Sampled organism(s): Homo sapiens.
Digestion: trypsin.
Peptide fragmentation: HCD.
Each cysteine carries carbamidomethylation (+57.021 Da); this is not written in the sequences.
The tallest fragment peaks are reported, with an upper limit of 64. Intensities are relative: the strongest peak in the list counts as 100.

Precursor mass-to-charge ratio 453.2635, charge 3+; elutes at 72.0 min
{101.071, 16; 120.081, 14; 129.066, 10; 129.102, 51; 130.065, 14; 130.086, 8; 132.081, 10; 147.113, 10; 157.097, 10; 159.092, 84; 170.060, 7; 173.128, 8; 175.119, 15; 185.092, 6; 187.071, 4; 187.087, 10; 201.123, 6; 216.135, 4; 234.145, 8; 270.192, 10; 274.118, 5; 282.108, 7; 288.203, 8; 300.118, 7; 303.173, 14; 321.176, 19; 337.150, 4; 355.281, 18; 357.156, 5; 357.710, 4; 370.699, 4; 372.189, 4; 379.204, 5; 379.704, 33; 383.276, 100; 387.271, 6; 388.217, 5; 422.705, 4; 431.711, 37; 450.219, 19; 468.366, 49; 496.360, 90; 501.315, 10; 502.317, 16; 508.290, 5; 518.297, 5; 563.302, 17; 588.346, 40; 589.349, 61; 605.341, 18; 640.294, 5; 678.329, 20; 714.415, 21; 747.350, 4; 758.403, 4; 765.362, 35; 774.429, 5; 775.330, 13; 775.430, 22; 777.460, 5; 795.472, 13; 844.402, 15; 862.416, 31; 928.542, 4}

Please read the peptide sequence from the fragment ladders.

The precursor is at m/z 453.2635, its charge is 3+, and its neutral mass is 1356.769 Da.

With water plus a proton (19.018) as the starting point, the y ladder from the C-terminus reads:
y1 147.113: +128.095 = K
y2 234.145: +87.032 = S
y3 321.176: +87.031 = S
y4 450.219: +129.043 = E
y5 563.302: +113.083 = L/I
y6 678.329: +115.027 = D
y7 765.362: +87.033 = S
y8 862.416: +97.054 = P
Final y -> MH+: 495.36 = unidentified residues

In the b series, reading runs from the N-terminus and begins at a proton (1.007):
b2 270.192: +269.185 = maybe L/I + R; order not shown
b3 383.276: +113.084 = L/I
b4 496.360: +113.084 = L/I
b(n) 795.472: +299.112 = unidentified residues

That gives <gap 269.185>LLPSDLESSK; these steps do not settle the rest. L is written for L/I.

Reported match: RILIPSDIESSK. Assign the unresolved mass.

RI accounts for the 269.185 gap (calc. 269.185).
Its calculated mass is 1356.761 Da, and the precursor gives 1356.769.

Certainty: 99%
Assignments: y1-H2O = 129.10; y1-NH3 = 130.09; y1 = 147.11; internal-PS-CO = 157.10; internal-PS = 185.09; y2-H2O = 216.14; y2 = 234.15; b2 = 270.19; internal-PSD-H2O = 282.11; b5-H2O++ = 288.20; internal-PSD = 300.12; y3 = 321.18; a3 = 355.28; b3 = 383.28; y8-H2O++ = 422.71; y8++ = 431.71; y4 = 450.22; a4 = 468.37; b4 = 496.36; y5 = 563.30; y6 = 678.33; y7-H2O = 747.35; y7 = 765.36; b7-H2O = 777.46; b7 = 795.47; y8-H2O = 844.40; y8 = 862.42